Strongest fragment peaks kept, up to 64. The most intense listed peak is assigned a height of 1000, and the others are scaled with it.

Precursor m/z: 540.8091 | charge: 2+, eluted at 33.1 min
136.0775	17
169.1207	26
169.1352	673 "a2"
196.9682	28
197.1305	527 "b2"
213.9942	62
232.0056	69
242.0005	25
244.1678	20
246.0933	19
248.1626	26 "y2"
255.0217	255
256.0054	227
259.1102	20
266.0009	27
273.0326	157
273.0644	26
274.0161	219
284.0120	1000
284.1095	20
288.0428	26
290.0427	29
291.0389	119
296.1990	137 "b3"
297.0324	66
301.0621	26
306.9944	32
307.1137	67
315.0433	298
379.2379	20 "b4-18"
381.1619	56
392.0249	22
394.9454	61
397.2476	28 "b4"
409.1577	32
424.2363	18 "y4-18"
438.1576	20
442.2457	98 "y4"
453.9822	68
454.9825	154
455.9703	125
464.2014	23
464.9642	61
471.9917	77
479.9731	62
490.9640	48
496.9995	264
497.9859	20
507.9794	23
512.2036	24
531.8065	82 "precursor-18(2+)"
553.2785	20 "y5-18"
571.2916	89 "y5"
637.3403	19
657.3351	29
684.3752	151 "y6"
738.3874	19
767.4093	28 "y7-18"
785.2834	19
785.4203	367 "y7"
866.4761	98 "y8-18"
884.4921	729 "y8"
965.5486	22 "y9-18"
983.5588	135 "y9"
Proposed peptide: PVVTLEGHTK, 99%
Modifications: none | Chemical formula: C48H81N13O15 | Calculated mass: 1079.5975 Da | Precursor mass error: +5.7 ppm | Protein's organism: Homo sapiens | Measured neutral mass: 1079.604 Da

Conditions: Species sampled: Homo sapiens. Tandem mass spectra were obtained by HCD.